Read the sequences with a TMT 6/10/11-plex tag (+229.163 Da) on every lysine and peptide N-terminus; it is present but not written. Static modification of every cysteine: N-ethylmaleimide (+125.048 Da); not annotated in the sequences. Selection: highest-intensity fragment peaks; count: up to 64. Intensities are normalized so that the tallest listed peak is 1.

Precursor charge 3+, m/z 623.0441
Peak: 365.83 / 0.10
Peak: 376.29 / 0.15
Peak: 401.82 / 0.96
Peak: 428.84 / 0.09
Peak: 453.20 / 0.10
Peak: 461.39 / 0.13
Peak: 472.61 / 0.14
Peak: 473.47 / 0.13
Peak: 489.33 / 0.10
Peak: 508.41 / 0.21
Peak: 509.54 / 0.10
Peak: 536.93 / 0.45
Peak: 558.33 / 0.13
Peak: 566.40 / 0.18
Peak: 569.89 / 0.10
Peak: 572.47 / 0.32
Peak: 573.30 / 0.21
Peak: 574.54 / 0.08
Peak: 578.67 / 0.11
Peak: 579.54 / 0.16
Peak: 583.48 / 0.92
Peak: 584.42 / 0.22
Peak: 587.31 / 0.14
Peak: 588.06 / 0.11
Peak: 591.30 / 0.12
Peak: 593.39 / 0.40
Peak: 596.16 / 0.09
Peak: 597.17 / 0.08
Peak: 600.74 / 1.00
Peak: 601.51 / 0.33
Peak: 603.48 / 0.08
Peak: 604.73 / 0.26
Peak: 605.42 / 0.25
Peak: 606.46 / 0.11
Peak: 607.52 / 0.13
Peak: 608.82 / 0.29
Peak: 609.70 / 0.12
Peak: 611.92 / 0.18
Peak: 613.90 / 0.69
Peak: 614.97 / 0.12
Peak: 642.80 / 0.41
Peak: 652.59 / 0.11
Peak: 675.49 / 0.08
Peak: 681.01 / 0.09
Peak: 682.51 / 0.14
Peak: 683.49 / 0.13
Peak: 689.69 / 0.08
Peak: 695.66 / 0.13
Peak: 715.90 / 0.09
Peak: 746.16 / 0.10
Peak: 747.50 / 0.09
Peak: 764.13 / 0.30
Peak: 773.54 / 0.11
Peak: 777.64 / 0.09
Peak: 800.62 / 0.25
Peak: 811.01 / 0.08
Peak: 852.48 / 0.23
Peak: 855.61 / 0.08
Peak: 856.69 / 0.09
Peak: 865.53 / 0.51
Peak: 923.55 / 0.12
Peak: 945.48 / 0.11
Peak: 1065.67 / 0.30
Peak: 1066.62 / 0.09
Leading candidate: RFGPDAAAGLVPLVVR
Assignment confidence: firm
Modified residues: only the fixed ones
Calculated mass: 1866.1042 Da
Bonds covered: 6 of 15
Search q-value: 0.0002
Protein's organism: Mus musculus
Measured neutral mass: 1866.110 Da
Fragment matches: 401.82 = b5++, 508.41 = b8++, 536.93 = b9++, 566.40 = y5-NH3, 583.48 = y5, 584.42 = y5 isotope, 593.39 = b10++, 642.80 = b11++, 682.51 = y6, 852.48 = y8, 923.55 = y9, 1065.67 = y11, 1066.62 = y11 isotope

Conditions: The sample was sourced from Mus musculus. Peptides were produced with trypsin as the protease. The peptide ions were fragmented by CID; the mass spectrometer was LTQ Orbitrap Velos. Fragment masses are of low resolution, good to about 0.5 m/z.